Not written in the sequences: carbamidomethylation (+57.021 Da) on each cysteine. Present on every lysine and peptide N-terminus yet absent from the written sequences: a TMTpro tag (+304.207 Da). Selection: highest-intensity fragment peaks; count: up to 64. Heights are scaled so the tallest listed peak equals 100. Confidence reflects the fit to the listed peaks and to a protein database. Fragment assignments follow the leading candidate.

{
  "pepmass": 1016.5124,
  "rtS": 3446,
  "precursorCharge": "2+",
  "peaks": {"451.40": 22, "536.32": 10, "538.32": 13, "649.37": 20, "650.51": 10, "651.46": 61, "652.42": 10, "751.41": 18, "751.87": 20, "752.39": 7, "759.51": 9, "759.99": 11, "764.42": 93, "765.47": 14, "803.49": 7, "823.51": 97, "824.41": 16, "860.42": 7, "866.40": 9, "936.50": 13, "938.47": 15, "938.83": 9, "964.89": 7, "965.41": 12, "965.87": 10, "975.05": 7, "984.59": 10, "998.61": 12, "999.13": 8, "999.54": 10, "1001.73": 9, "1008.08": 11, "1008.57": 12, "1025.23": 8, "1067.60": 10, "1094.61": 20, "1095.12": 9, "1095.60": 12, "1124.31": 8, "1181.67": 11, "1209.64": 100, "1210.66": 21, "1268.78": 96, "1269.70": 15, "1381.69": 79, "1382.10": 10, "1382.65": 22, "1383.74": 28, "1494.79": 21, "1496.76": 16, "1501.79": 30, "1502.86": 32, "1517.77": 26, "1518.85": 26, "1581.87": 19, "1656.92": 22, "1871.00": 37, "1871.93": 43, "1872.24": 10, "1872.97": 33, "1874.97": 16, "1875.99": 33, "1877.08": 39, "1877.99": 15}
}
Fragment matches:
451.40  y1 +K
538.32  y2 +S
651.46  y3 +L
823.51  y5 +GD
938.47  y6 +D
1067.60  y7 +E
1181.67  y8 +N
1268.78  y9 +S
1383.74  y10 +D
1496.76  y11 +I
1656.92  y12 +C
536.32  b2 +AC
649.37  b3 +I
764.42  b4 +D
965.41  b6 +SN
1094.61  b7 +E
1209.64  b8 +D
1381.69  b10 +GD
1494.79  b11 +L
1581.87  b12 +S
650.51  b3 iso1
652.42  y3 iso1
765.47  b4 iso1
824.41  y5 iso1
1210.66  b8 iso1
1269.70  y9 iso1
Putative peptide: ACIDSNEDGDLSK
Assignment confidence: firm, 99%
Modified residues: only the fixed ones
Formula: C71[13C]14H140N18[15N]4O32S
Theoretical neutral mass: 2031.0076 Da
Precursor mass error: +1.3 ppm
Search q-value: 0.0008
Observed mass: 2031.010 Da
Residues the ladder does not order: G9-D10

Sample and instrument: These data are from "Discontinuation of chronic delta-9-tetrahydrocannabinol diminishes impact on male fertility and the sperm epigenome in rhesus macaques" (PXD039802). The sample material stems from Macaca mulatta. Sample details: run type: fraction series; material: seminal fluid; mixed conditions: pre-THC, moderate THC, heavy THC and post-discontinuation samples plus pooled reference. Protein digestion was performed with trypsin. MS used: Orbitrap Fusion. MS2 resolution: low (0.5 m/z tolerance).